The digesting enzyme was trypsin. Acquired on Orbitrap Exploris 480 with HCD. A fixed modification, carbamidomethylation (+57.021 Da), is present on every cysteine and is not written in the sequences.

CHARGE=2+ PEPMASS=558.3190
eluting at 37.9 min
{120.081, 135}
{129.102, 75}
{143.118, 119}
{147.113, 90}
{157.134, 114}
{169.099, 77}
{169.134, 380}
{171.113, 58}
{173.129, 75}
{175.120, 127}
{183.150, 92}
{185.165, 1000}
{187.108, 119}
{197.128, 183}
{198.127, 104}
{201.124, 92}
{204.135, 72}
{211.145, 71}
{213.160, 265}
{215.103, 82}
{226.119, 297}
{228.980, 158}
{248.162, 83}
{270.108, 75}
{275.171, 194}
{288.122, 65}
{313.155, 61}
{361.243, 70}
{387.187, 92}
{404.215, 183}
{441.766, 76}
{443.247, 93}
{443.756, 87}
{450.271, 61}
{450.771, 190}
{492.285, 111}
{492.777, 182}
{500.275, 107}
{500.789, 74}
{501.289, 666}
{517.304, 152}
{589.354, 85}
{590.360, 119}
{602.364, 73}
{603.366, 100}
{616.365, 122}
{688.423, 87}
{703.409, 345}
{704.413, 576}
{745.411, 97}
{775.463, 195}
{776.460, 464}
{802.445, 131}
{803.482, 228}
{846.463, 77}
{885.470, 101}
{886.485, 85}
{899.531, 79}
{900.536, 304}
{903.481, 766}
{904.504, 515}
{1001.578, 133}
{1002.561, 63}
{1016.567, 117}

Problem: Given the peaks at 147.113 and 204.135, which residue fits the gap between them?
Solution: Spacing 57.022 -> glycine (G), residue mass 57.021.

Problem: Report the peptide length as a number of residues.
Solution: Number of residues: 11.

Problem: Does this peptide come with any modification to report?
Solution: No, none.

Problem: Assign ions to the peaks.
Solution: 147.113 = y1 +K, 204.135 = y2 +G, 275.171 = y3 +A, 404.215 = y4 +E, 517.304 = y5 +I, 616.365 = y6 +V, 745.411 = y7 +E, 846.463 = y8 +T, 903.481 = y9 +G, 1016.567 = y10 +L, 213.160 = b2 +VL, 500.275 = b5 +GTE, 129.102 = y1-H2O, 187.108 = y2-NH3, 387.187 = y4-NH3, 885.470 = y9-H2O, 185.165 = a2, 270.108 = int GTE-H2O, 288.122 = int GTE

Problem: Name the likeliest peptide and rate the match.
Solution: VLGTEVIEAGK
Assignment confidence: near certain, 99%

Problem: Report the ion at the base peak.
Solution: For m/z 185.165, the assignment is a2: the first 2 residues (VL), charge 1+, minus CO.